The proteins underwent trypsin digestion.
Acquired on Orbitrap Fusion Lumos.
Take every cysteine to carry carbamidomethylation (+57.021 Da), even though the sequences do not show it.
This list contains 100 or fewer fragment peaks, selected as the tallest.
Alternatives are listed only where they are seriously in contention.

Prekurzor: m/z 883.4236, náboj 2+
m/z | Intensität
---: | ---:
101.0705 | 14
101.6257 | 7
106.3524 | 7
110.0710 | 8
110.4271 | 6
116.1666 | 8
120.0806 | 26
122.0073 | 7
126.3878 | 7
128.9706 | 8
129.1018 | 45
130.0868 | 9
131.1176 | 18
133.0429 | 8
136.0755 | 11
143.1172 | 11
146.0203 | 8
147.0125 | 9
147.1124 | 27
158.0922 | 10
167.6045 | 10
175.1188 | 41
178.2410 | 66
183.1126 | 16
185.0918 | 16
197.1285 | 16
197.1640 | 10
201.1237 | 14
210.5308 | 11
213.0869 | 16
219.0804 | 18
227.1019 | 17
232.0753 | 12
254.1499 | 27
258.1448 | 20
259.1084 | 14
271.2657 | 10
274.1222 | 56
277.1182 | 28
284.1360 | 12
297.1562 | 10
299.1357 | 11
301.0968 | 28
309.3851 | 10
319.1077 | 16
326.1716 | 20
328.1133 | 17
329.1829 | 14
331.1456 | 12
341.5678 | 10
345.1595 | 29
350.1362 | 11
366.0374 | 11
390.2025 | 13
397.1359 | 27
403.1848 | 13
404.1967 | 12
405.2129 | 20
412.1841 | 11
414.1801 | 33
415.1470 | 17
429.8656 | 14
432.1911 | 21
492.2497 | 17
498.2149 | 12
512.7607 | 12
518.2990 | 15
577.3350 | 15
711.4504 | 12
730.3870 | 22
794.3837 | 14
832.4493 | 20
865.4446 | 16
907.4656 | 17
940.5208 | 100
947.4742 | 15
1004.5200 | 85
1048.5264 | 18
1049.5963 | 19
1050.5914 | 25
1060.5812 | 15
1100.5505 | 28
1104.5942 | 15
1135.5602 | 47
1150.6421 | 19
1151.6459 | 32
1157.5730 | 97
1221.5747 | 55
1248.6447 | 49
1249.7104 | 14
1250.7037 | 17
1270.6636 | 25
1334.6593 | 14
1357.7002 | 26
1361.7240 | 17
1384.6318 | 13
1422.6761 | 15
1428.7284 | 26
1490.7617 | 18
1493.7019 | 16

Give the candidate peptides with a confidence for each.
ICASLGCPLGNSLM(ox)TR (prob. 99%)

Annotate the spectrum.
175.1188,y(1)
794.3837,y(7)
907.4656,y(8)
1004.5200,y(9)
1221.5747,y(11)
1334.6593,y(12)
274.1222,b(2)
345.1595,b(3)
432.1911,b(4)
158.0922,y(1)-NH3
730.3870,y(7)-CH4SO
940.5208,y(9)-CH4SO
1100.5505,y(10)-CH4SO
1157.5730,y(11)-CH4SO
1270.6636,y(12)-CH4SO
1428.7284,y(14)-CH4SO
414.1801,b(4)-H2O
404.1967,a(4)
133.0429,Imm-C(cam)
Another precursor seems to contribute: KFEILSTDVASTGIER (2+, m/z 883.47): b(3) 405.2129, b(4) 518.2990, y(8) 832.4493, y(9) 947.4742, y(10) 1048.5264, b(10) 1104.5942, y(11) 1135.5602, y(12) 1248.6447, y(13) 1361.7240, y(14) 1490.7617